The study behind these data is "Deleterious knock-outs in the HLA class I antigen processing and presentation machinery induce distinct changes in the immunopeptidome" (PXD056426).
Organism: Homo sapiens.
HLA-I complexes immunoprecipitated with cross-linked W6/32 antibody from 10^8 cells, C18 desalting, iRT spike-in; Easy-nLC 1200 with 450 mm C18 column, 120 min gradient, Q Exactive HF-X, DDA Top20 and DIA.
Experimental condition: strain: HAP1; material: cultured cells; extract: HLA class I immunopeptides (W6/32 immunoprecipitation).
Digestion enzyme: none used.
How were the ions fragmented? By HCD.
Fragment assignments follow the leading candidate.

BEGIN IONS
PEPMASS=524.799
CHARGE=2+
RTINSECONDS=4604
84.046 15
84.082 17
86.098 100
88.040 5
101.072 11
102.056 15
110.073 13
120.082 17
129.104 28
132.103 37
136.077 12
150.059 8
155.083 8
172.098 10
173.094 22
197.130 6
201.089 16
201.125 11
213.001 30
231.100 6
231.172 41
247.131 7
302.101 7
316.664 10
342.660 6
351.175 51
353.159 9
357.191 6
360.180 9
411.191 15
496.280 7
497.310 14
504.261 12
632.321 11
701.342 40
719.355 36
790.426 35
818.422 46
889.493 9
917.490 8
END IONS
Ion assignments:
- y1 +L, 132.103
- y2 +V, 231.172
- b3 +REA, 357.191
- b4 +F, 504.261
- b5 +Q, 632.321
- b5^2+, 316.664
- b6 +S, 719.355
- b6^2+, 360.180
- b7 +V, 818.422
- b8 +V, 917.490
- b6-H2O, 701.342
- b6-H2O^2+, 351.175
- a7, 790.426
- a8, 889.493
- internal EA-CO, 173.094
- internal EA, 201.089
- imm E-H2O, 84.046
- imm L/I, 86.098
- imm Q, 101.072
- imm E, 102.056
- imm F, 120.082
Leading candidate: REAFQSVVL
Probability correct: 0.99
Molecular formula: C47H77N13O14
Share of listed intensity explained: 71%
Cleavages seen: 6 of 8
Source protein: Enhancer of mRNA-decapping protein 4 (EDC4, Q6P2E9)
Location: 1115-1123
Measured neutral mass: 1047.583 Da
Residues the ladder does not order: R1-A3